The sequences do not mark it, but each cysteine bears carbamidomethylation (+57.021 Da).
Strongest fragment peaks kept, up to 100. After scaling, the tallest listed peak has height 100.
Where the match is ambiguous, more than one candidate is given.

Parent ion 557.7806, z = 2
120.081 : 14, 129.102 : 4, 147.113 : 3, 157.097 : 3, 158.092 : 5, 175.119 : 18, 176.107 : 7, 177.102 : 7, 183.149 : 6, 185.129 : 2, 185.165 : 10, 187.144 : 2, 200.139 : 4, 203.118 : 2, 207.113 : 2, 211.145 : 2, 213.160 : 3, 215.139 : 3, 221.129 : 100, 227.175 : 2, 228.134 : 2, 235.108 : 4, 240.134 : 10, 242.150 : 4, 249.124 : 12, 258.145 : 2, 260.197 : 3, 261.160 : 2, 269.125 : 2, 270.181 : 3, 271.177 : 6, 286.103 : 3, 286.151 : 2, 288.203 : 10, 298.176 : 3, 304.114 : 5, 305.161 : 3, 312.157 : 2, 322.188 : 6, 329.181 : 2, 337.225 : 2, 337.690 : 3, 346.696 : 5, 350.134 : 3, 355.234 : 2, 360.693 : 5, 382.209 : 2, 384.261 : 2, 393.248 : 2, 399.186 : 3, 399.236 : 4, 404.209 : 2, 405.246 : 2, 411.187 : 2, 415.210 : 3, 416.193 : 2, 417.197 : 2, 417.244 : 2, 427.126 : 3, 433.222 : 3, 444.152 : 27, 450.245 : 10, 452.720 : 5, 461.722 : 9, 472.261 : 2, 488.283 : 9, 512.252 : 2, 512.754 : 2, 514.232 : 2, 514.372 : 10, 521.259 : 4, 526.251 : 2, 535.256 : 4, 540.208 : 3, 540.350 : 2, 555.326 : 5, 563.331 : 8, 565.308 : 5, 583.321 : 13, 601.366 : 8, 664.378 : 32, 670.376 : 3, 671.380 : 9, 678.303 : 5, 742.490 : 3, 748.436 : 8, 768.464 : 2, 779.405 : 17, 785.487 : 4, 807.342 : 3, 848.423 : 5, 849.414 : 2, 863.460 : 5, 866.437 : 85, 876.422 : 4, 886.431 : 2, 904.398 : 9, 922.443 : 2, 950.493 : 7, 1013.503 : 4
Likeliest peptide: TFSDTLQFR
Conf.: very high
Mods: none; Elemental formula: C50H75N13O16; Theoretical neutral mass: 1113.5455 Da; Precursor mass error: +1.1 ppm; Intensity explained: 52%; Bonds covered: 8 of 8; Precursor neutral mass: 1113.547 Da
Annotated peaks:
imm. F 120.081
y1-17 158.092
y1 175.119
internal TL-28 187.144
internal FS-28 207.113
internal TL 215.139
a2 221.129
internal FS 235.108
internal LQ 242.150
b2 249.124
internal SDT-18 286.103
internal SDT 304.114
y2-17 305.161
y2 322.188
internal FSD 350.134
internal SDTL 417.197
y3-17 433.222
y3 450.245
y4 563.331
y5 664.378
y6 779.405
y7-18 848.423
y7-17 849.414
y7 866.437
y8 1013.503
Probably mixed in: ERLPSHSDFLAELR, charge 3, m/z 557.29; its peaks: b2 286.151, y2 288.203, b3 399.236, y3 417.244, y4 488.283, b5 583.321, y5 601.366, y6 748.436, y7 863.460, b8 922.443, y8 950.493

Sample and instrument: Sample source (organism): Homo sapiens. Conditions of this sample: clinical group: histologically normal; time: adult; material: monocytes; extract: basic reversed-phase peptide fractionation; method: basic reversed-phase fractionation, LTQ Orbitrap Elite; fraction: 13. Fragmentation: HCD.